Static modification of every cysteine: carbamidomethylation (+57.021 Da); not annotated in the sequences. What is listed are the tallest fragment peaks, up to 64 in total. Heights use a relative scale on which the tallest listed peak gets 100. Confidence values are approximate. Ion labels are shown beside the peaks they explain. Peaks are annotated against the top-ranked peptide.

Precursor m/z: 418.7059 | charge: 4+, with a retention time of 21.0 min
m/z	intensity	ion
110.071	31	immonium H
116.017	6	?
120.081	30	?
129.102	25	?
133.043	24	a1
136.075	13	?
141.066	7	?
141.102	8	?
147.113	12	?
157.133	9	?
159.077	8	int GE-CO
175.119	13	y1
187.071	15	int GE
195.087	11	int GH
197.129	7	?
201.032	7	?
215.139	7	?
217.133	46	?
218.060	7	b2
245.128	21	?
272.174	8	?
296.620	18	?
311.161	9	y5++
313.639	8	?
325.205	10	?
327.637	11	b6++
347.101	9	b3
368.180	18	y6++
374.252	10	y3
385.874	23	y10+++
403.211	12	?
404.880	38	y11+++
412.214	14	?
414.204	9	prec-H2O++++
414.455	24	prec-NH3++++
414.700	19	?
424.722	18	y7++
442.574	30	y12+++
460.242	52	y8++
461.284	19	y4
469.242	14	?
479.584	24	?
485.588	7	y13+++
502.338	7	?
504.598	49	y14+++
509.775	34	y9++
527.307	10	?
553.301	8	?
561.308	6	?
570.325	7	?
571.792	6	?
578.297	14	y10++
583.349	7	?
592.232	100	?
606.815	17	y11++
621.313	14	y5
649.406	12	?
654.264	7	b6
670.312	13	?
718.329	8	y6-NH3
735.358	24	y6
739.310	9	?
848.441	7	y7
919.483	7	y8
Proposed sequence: CGEIGHVAINCSKAR
ID confidence: 0.99
Alternative assignments: nothing close
PTMs: only the fixed ones
Chemical formula: C67H114N24O22S2
Calculated monoisotopic mass: 1670.7981 Da
Backbone bonds with an ion: 13 of 14
Measured neutral mass: 1670.794 Da
Order not shown by the fragments: K13-A14

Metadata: The sample: run type: standard. Dissociation method: HCD. No biological sample was used; the peptides were synthesised.